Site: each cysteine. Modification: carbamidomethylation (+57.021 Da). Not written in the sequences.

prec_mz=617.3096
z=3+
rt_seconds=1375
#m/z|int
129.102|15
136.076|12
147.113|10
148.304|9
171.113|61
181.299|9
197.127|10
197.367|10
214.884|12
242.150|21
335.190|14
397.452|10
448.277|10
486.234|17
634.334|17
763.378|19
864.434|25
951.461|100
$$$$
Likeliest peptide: IGAAGDKNTASTEADLTSK, very strong
Modified residues: none
Monoisotopic mass: 1848.9065 Da
Error: +0.3 ppm
Observed mass: 1848.907 Da
Peak annotations: 129.102: y1-H2O+, 147.113: y1+, 171.113: b2+, 242.150: b3+, 335.190: y3+, 448.277: y4+, 634.334: y6+, 763.378: y7+, 864.434: y8+, 951.461: y9+

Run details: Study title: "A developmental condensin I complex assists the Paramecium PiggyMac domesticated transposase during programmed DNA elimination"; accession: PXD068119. The sample material stems from Paramecium tetraurelia. Cleavage enzyme: trypsin. MS used: timsTOF Pro 2.